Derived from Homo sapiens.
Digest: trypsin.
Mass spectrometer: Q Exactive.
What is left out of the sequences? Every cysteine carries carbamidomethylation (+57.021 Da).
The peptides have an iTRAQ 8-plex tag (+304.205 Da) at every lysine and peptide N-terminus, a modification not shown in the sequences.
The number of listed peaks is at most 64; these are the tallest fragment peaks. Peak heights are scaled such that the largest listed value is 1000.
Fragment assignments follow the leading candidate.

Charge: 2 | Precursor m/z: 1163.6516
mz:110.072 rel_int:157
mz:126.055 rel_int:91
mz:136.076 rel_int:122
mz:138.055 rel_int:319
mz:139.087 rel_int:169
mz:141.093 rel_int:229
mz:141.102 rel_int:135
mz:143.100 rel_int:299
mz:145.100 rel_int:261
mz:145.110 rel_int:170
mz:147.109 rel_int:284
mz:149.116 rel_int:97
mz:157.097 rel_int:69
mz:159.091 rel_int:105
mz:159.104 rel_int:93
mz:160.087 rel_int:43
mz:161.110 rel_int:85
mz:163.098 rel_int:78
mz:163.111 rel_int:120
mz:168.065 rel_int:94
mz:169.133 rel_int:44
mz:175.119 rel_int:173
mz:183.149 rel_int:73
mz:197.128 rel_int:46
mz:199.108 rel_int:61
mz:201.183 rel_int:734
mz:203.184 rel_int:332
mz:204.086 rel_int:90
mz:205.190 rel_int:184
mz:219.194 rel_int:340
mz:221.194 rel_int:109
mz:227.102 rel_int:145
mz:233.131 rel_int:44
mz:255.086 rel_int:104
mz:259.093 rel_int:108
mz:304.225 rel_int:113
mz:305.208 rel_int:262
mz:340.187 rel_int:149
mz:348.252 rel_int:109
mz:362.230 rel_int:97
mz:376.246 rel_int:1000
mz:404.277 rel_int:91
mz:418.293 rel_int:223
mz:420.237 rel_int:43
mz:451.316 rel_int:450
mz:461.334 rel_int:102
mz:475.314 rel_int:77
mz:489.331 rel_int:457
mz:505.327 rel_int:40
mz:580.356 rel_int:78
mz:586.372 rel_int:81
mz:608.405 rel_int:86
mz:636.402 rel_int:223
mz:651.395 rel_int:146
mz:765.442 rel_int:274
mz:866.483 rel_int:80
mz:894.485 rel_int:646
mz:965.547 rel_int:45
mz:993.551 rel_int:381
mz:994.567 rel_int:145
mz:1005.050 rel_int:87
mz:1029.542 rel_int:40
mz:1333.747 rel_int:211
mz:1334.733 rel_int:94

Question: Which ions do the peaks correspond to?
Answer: 451.32 (y1 +K); 580.36 (y2 +E); 651.40 (y3 +A); 994.57 (y6 +LTE); 1333.75 (y9 +PEL); 376.25 (b1 +A); 489.33 (b2 +L); 636.40 (b3 +F); 765.44 (b4 +E); 894.49 (b5 +E); 993.55 (b6 +V); 348.25 (a1); 461.33 (a2); 608.41 (a3); 866.48 (a5); 340.19 (internal PEL)

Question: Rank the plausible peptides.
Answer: ALFEEVPELLTEAEK (very high, 99%)

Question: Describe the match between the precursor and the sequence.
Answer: Theoretical m/z = 1163.6537, thus error = -1.8 ppm.

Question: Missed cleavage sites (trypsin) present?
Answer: It has none.